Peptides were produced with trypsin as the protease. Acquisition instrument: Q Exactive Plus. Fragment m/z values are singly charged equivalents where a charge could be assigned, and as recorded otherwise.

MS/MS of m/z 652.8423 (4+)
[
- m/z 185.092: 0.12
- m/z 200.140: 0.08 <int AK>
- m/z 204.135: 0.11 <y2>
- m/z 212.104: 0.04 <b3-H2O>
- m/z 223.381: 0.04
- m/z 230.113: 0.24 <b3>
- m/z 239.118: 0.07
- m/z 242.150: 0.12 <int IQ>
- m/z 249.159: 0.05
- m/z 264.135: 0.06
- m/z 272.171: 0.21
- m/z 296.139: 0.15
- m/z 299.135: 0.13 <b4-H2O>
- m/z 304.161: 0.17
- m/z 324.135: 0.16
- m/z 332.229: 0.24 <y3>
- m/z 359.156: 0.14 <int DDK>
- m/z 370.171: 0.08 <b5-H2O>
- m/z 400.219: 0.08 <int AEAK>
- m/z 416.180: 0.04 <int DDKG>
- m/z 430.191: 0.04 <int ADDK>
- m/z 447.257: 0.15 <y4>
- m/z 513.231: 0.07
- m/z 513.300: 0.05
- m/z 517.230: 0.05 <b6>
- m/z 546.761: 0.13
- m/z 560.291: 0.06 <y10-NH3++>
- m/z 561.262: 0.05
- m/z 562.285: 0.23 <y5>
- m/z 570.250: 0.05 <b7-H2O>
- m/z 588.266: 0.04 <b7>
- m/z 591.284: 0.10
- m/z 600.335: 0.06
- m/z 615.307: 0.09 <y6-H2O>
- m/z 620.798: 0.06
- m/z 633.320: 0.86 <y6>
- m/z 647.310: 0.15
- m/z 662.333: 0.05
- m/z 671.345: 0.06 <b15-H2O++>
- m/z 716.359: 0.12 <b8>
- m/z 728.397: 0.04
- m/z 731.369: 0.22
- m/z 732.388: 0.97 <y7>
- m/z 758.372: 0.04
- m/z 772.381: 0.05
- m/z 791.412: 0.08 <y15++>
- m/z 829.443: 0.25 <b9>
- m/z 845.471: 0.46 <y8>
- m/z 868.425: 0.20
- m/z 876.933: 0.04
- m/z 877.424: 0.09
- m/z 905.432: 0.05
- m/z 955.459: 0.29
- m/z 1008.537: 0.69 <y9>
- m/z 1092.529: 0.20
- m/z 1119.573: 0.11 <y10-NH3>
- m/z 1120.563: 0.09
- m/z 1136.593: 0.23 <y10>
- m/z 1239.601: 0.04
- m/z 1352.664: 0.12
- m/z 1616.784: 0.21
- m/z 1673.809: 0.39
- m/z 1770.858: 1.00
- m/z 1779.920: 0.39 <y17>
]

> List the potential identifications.
TGASAEAKIPTSGSTIQYLVADDKGK, probability 99%